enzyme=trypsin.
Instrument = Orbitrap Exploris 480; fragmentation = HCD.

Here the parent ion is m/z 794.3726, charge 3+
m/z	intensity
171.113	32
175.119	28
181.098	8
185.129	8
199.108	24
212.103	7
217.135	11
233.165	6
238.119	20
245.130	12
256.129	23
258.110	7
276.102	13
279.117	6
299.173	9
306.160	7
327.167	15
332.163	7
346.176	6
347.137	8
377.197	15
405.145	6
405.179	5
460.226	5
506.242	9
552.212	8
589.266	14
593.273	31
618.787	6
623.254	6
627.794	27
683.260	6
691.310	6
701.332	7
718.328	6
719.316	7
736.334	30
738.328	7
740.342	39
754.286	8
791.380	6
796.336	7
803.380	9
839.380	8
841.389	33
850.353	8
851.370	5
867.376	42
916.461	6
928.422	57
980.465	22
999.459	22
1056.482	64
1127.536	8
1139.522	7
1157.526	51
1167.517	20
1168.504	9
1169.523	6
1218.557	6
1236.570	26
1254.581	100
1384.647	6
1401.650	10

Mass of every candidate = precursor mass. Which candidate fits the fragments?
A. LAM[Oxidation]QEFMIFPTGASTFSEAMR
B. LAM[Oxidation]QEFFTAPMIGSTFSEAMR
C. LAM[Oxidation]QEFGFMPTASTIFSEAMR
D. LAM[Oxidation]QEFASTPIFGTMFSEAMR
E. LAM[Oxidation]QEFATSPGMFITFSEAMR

LAM[Oxidation]QEFMIFPTGASTFSEAMR (A).

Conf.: 99%
Assigned peaks:
| m/z | ion |
|---|---|
| 175.119 | y_1 |
| 306.160 | y_2 |
| 377.197 | y_3 |
| 506.242 | y_4 |
| 593.273 | y_5 |
| 740.342 | y_6 |
| 841.389 | y_7 |
| 928.422 | y_8 |
| 999.459 | y_9 |
| 1056.482 | y_10 |
| 1157.526 | y_11 |
| 1254.581 | y_12 |
| 627.794 | y_12^2 |
| 1401.650 | y_13 |
| 701.332 | y_13^2 |
| 185.129 | b_2 |
| 332.163 | b_3 |
| 460.226 | b_4 |
| 589.266 | b_5 |
| 736.334 | b_6 |
| 867.376 | b_7 |
| 980.465 | b_8 |
| 1127.536 | b_9 |
| 1139.522 | y_11-18 |
| 1236.570 | y_12-18 |
| 618.787 | y_12-18^2 |
| 718.328 | b_6-18 |
| 719.316 | b_6-17 |
| 803.380 | b_7-64 |
| 850.353 | b_7-17 |
| 916.461 | b_8-64 |
| 839.380 | a_7 |
| 171.113 | internal-PT-28 |
| 181.098 | internal-PT-18 |
| 199.108 | internal-PT |
| 238.119 | internal-PTG-18 |
| 245.130 | internal-MI |
| 256.129 | internal-PTG |
| 258.110 | internal-QE |
| 276.102 | internal-M[Oxidation]Q |
| 279.117 | internal-FM |
| 327.167 | internal-PTGA |
| 346.176 | internal-FPT |
| 347.137 | internal-AM[Oxidation]Q |
| 405.145 | internal-M[Oxidation]QE |
| 405.179 | internal-QEF |
| 552.212 | internal-M[Oxidation]QEF |